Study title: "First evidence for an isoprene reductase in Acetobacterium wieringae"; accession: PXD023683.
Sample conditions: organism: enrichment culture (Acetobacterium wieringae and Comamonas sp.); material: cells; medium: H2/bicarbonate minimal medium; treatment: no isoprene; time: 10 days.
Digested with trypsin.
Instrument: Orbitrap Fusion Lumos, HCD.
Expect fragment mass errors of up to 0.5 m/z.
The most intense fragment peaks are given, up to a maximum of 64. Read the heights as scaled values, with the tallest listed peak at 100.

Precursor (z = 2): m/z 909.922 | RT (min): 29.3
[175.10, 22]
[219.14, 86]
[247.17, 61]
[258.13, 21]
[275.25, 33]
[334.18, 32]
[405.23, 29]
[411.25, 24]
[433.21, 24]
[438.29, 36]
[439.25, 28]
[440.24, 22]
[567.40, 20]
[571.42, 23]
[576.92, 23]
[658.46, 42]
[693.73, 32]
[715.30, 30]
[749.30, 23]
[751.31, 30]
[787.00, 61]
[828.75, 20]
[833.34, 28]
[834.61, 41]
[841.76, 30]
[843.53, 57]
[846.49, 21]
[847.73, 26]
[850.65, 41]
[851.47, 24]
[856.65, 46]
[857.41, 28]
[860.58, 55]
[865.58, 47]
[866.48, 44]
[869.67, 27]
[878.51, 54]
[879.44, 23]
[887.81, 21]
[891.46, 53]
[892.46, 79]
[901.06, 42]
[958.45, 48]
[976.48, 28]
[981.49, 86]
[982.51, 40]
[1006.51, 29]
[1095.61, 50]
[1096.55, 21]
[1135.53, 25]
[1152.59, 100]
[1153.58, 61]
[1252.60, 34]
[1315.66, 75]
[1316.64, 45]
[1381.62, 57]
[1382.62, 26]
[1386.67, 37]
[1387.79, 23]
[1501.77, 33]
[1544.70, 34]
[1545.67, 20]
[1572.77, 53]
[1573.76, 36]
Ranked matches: {"VFADAYGHDFEEYKK": "99%"}
Modifications: none | Elemental formula: C85H115N19O26 | Calculated monoisotopic mass: 1817.8261 Da | Explained intensity: 57% | Neutral mass: 1817.829 Da
Peaks accounted for: a2 (219.14) | b2 (247.17) | y2 (275.25) | a4 (405.23) | b4 (433.21) | y3 (438.29) | y4 (567.40) | y9++ (576.92) | y10++ (658.46) | y12++ (751.31) | y13++ (787.00) | y6 (843.53) | y14++ (860.58) | parent-H2O++ (901.06) | y7 (958.45) | b9 (976.48) | y8 (1095.61) | y8 13C (1096.55) | y9-NH3 (1135.53) | y9 (1152.59) | y9 13C (1153.58) | b11 (1252.60) | y10 (1315.66) | y10 13C (1316.64) | b12 (1381.62) | b12 13C (1382.62) | y11 (1386.67) | y11 13C (1387.79) | y12 (1501.77) | b13 (1544.70) | b13 13C (1545.67) | y13 (1572.77) | y13 13C (1573.76)